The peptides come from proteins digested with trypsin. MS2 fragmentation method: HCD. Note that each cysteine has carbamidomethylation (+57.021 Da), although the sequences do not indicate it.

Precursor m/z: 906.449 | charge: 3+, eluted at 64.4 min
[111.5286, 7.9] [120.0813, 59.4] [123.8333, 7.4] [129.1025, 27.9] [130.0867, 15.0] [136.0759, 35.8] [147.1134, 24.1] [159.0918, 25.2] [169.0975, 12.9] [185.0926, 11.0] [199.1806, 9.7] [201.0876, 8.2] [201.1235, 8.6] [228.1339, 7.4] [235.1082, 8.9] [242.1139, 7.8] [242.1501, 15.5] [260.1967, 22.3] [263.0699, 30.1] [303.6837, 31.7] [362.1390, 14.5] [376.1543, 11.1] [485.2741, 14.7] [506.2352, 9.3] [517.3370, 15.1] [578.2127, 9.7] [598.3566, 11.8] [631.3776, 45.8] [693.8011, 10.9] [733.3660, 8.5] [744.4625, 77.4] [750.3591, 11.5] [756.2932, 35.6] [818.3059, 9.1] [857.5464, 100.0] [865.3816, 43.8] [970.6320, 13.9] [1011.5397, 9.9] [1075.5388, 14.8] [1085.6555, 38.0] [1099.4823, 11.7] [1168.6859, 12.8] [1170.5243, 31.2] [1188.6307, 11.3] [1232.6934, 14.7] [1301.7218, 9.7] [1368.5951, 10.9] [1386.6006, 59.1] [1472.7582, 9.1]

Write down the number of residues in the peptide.
Residues: 24.

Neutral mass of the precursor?
2716.325 Da, the result of (m/z minus 1.00728) times 3.

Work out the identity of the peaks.
| m/z | ion |
|---|---|
| 147.1134 | y1 |
| 260.1967 | y2 |
| 517.3370 | y5 |
| 631.3776 | y6 |
| 744.4625 | y7 |
| 857.5464 | y8 |
| 970.6320 | y9 |
| 1085.6555 | y10 |
| 1232.6934 | y11 |
| 506.2352 | b4 |
| 750.3591 | b6 |
| 865.3816 | b7 |
| 1099.4823 | b9 |
| 1170.5243 | b10 |
| 1386.6006 | b12 |
| 693.8011 | b12++ |
| 129.1025 | y1-H2O |
| 130.0867 | y1-NH3 |
| 1368.5951 | b12-H2O |
| 228.1339 | internal IN |
| 235.1082 | internal FS |
| 263.0699 | internal M[Oxidation]D |
| 362.1390 | internal DVM[Oxidation] |
| 376.1543 | internal M[Oxidation]DI |
| 120.0813 | imm(F) |
| 136.0759 | imm(Y) |

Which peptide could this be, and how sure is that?
EGYRPFDFSATDVM[Oxidation]DIIINSGLIK
Estimated confidence: 0.90